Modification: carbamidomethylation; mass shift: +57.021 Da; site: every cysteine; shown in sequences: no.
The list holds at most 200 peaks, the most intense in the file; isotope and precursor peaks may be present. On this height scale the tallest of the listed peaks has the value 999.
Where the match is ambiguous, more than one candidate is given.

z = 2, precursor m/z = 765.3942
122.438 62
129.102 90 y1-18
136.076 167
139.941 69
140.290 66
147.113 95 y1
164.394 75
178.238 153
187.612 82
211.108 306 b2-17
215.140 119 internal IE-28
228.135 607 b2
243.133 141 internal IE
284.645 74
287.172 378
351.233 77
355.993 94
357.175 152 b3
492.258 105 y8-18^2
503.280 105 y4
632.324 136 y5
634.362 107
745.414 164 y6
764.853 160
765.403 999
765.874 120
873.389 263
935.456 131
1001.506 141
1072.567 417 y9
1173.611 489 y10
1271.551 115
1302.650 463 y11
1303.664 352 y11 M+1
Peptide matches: {"VQETAQQIENLEK": 0.99}
Modifications: none; Molecular formula: C64H108N18O25; Precursor mass error: +0.4 ppm; Intensity explained: 53%; Source protein: Laminin subunit gamma-1 (LOC113499965, A0A7E5W6Z5); Protein positions: 1487-1499

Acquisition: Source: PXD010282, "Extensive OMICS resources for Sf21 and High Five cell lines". Species in the dataset: Spodoptera frugiperda and Trichoplusia ni. Experimental condition: strain: High Five; material: cells; extract: tryptic peptides, high pH reversed-phase prefractionated; method: MaxQuant Andromeda peak list, HCD FTMS. The proteins had been digested by trypsin. Fragment peaks have been charge-reduced to 1+ wherever their charge could be determined.